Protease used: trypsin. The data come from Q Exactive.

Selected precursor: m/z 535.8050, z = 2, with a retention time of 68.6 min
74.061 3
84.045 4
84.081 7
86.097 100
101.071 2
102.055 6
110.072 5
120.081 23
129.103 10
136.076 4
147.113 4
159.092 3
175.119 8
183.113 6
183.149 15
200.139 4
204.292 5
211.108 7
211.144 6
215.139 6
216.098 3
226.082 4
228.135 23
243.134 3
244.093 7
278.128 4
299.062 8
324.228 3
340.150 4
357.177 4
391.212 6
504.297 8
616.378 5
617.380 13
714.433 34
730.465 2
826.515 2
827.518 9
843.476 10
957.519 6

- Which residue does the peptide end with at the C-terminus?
  R, arginine.

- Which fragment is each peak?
  84.045 is immonium E-H2O; 86.097 is immonium L/I; 102.055 is immonium E; 175.119 is y1; 183.149 is int PI-CO; 200.139 is a2; 211.108 is b2-NH3; 211.144 is int PI; 216.098 is int NE-CO; 226.082 is int NE-H2O; 228.135 is b2; 244.093 is int NE; 278.128 is y2; 324.228 is int PIL; 340.150 is b3-NH3; 357.177 is b3; 391.212 is y3; 504.297 is y4; 617.380 is y5; 714.433 is y6; 843.476 is y7; 957.519 is y8

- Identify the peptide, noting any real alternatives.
  INEPILLCR
Reliability: confident, 99%

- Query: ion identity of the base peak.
  The ion at m/z 86.097 is immonium L/I, corresponding to the immonium ion of leucine or isoleucine.

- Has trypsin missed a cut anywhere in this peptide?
  None were missed.

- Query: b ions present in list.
  b2 and b3.